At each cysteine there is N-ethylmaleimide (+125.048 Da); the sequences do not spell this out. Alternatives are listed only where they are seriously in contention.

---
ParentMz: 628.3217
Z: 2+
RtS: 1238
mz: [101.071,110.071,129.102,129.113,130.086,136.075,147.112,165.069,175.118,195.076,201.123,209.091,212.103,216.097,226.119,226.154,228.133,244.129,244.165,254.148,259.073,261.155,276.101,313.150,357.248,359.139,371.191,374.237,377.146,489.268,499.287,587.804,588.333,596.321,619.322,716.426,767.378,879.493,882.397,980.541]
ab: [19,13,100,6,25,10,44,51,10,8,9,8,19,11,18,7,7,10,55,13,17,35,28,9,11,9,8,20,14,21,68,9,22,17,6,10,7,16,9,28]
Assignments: 147.112 [y1] | 261.155 [y2] | 374.237 [y3] | 489.268 [y4] | 588.333 [y5] | 716.426 [y6] | 879.493 [y7] | 980.541 [y8] | 276.101 [b2] | 377.146 [b3] | 767.378 [b6] | 882.397 [b7] | 129.102 [y1-H2O] | 130.086 [y1-NH3] | 244.129 [y2-NH3] | 212.103 [b2-CH4SO] | 259.073 [b2-NH3] | 313.150 [b3-CH4SO] | 359.139 [b3-H2O] | 596.321 [prec-CH4SO^2+] | 619.322 [prec-H2O^2+] | 228.133 [int. LN] | 101.071 [immonium Q] | 136.075 [immonium Y]
Likeliest peptide: M(+15.99)QTYKVDLNK, confident, 99%
Modified residues: oxidation on M1 | Calculated mass: 1254.6278 Da | Precursor mass error: +0.8 ppm | Intensity explained: 62% | Bonds covered: 8 of 9 | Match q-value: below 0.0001

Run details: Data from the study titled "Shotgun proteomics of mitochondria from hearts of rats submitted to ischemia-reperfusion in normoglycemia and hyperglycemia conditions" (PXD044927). The sample under study is from Rattus norvegicus. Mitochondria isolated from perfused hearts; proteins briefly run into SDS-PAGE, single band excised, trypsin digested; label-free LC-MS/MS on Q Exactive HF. Experimental condition: material: cardiac mitochondria; treatment: ex vivo ischemia-reperfusion; medium: hyperglycemic Krebs-Henseleit buffer. The peptides come from proteins digested with trypsin. The instrument was Q Exactive HF.